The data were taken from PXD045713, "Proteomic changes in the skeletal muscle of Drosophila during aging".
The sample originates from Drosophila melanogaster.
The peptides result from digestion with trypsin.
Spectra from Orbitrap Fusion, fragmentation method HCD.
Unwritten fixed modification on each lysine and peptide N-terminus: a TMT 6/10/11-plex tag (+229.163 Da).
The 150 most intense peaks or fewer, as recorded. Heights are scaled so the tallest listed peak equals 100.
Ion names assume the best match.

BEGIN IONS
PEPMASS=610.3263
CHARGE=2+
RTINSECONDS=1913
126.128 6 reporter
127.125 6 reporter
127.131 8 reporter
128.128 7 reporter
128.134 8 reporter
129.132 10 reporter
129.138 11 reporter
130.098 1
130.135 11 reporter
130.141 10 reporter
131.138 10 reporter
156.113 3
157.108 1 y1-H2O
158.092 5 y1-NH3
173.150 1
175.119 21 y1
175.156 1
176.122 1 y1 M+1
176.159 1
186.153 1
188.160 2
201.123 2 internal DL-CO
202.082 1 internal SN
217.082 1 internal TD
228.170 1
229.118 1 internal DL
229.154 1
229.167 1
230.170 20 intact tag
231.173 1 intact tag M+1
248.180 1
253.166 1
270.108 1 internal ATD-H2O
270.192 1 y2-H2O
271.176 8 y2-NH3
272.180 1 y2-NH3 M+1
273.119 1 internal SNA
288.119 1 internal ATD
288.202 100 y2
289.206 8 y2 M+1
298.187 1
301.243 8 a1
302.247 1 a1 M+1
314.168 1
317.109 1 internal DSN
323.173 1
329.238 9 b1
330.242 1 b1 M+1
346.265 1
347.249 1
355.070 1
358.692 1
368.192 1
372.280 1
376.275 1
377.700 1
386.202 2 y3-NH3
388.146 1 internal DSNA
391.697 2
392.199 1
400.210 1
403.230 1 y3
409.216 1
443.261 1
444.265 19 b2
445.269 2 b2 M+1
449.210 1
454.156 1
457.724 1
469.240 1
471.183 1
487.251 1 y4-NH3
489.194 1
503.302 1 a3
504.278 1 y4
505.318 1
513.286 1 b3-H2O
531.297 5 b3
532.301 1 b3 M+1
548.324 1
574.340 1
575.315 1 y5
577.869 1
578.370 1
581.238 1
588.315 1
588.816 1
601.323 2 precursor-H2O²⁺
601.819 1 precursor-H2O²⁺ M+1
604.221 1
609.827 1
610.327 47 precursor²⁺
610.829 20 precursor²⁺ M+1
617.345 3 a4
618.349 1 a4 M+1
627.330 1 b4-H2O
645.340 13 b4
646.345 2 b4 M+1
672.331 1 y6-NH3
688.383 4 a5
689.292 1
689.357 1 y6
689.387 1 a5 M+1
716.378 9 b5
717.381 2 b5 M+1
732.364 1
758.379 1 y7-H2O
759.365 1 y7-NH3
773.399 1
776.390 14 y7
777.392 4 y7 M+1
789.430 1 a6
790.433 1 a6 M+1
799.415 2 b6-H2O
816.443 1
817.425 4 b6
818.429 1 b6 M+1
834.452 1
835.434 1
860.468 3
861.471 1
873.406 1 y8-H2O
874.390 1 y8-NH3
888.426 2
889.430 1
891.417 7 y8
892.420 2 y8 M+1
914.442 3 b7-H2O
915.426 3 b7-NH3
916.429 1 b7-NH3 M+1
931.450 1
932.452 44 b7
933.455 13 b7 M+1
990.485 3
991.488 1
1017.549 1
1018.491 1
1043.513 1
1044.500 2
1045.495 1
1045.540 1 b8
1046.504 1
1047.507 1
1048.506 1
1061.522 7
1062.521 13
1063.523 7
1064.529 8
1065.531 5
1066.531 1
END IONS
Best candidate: VDSNATDLR (prob. 0.99)
Mods: only the fixed ones
Molecular formula: C47[13C]4H87N14[15N]O19
Theoretical neutral mass: 1218.6407 Da
Error: -2.2 ppm
Share of listed intensity explained: 84%
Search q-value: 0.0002
Precursor neutral mass: 1218.638 Da
Stretches of unproven order: none